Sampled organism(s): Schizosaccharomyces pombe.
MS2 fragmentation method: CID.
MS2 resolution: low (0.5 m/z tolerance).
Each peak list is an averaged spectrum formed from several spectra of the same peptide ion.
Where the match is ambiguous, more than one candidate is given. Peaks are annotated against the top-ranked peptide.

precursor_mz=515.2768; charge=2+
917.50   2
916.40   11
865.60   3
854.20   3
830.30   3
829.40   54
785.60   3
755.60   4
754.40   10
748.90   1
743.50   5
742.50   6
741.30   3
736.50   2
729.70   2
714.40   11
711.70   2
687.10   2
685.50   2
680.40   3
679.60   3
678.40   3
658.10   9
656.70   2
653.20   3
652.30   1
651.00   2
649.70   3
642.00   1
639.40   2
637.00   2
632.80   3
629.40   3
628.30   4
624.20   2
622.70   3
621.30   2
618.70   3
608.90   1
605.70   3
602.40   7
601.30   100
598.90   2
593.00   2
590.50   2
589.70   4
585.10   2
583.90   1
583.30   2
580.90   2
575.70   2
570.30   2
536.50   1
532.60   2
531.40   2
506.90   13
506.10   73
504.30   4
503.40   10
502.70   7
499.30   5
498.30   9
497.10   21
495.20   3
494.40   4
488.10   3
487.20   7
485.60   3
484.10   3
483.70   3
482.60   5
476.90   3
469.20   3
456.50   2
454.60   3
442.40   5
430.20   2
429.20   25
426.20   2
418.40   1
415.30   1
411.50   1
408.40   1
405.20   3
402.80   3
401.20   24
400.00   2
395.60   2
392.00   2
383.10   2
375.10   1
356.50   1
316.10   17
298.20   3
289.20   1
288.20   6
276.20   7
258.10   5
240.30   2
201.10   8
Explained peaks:
ion	m/z
y2+ +EK	276.20
y5+ +PLD	601.30
y6+ +I	714.40
y7+ +D	829.40
y8+ +S	916.40
b2+ +LS	201.10
b3+ +D	316.10
b4+ +I	429.20
b7+ +PLD	754.40
y2-H2O+	258.10
y4-NH3+	487.20
y5-H2O+	583.30
b3-H2O+	298.20
b6-H2O+	621.30
a3+	288.20
a4+	401.20
precursor-H2O++	506.10
b4+ iso1	430.20
y4-NH3+ iso1	488.10
y5+ iso1	602.40
b7+ iso1	755.60
y7+ iso1	830.30
y8+ iso1	917.50
Best candidate: LSDIPLDEK
Estimated confidence: very strong
Mods: none | Formula: C45H76N10O17 | Monoisotopic mass: 1028.5390 Da | Matched intensity: 61% | Bonds covered: 5 of 8 | Source protein: PWWP domain-containing protein 3 (pdp3, Q09842) | Order not shown by the fragments: P5-D7, E8-K9